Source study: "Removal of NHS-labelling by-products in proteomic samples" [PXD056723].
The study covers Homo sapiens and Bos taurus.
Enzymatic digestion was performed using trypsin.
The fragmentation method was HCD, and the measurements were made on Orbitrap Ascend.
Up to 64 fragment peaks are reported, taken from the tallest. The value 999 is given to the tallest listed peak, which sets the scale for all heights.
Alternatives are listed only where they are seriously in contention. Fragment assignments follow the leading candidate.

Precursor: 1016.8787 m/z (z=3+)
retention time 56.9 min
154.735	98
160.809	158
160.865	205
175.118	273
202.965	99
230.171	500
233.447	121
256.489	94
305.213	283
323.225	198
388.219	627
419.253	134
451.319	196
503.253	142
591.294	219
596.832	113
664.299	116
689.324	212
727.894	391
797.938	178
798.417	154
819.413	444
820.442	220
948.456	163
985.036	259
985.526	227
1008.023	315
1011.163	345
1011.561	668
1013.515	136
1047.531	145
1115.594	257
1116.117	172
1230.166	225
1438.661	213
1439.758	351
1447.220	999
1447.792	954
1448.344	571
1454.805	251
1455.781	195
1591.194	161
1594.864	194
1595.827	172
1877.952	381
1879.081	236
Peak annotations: y(1) 175.118; whole tag 305.213; b(1) 419.253; y(4) 503.253; b(3) 591.294; y(8)^2 596.832; y(6) 689.324; y(10)^2 727.894; b(9)^2 797.938; b(5) 819.413; b(6) 948.456; b(7) 1047.531; y(10) 1454.805; b(9) 1594.864
Peptide call: [+304.2071]-NGDLDEVK[+304.2071]DYVAK[+304.2071]GEDVNR
Match confidence: 99%
Bonds covered: 10 of 18
Order not fixed by the main ion series: G2-D3, L4-D5, K8-D9, Y10-V11, A12-K13, G14-E15, D16-N18